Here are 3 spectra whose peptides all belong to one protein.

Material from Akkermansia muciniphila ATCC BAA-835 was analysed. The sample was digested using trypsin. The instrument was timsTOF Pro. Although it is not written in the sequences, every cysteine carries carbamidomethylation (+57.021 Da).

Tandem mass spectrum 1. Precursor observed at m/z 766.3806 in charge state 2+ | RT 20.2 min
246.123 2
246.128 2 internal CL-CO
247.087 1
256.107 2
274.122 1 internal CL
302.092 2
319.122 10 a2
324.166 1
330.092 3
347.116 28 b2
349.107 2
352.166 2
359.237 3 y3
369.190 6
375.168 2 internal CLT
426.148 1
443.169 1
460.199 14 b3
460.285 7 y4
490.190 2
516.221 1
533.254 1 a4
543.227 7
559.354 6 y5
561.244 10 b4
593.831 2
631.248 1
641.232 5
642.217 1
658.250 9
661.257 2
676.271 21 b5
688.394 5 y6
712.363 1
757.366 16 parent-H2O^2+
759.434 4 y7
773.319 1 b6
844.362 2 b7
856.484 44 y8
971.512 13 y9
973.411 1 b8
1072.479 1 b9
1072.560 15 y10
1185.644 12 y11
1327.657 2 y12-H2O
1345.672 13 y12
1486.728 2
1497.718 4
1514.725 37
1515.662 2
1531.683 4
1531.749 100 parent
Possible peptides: {"WCLTDPAEVTIAR": 0.99}

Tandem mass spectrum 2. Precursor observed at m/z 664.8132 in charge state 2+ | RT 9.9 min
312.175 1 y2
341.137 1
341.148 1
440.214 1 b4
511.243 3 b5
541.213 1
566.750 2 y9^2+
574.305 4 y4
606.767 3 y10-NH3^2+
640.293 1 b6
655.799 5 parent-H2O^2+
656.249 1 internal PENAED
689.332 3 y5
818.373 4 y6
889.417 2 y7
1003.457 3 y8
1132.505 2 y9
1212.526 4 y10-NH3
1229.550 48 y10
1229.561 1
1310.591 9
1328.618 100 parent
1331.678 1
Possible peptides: {"VPENAEDYVHR": 0.99}

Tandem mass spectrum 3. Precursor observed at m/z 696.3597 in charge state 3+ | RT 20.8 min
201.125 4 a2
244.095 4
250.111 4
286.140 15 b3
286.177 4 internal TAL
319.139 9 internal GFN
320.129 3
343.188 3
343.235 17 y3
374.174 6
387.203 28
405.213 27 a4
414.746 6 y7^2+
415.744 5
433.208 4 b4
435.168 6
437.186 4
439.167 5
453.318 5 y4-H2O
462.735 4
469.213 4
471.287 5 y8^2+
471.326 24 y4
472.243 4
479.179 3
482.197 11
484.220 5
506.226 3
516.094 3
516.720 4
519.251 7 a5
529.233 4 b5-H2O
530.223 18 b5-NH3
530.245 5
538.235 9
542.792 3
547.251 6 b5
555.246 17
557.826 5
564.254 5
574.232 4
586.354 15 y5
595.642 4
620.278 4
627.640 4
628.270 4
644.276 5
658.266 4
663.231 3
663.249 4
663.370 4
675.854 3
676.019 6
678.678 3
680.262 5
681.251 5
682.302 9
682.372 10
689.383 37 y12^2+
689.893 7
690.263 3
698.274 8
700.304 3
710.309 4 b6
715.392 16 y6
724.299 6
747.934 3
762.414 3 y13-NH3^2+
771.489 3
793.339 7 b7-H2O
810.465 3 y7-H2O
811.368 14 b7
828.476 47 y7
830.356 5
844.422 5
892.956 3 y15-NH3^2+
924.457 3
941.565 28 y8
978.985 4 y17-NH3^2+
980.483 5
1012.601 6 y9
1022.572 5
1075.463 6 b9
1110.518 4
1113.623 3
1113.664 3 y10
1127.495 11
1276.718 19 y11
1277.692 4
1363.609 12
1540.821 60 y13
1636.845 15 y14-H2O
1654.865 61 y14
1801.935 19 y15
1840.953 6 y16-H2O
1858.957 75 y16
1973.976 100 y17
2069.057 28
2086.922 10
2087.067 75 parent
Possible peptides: {"LDGFNYTYTALLEDKPVK": 0.99}

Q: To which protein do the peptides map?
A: DEAD/DEAH box helicase domain protein (Amuc_2025, B2UP64).

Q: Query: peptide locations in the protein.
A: WCLTDPAEVTIAR (194-206), VPENAEDYVHR (317-327), LDGFNYTYTALLEDKPVK (368-385).

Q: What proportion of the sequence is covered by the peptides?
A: Sequence coverage: 42/400 residues, 10%.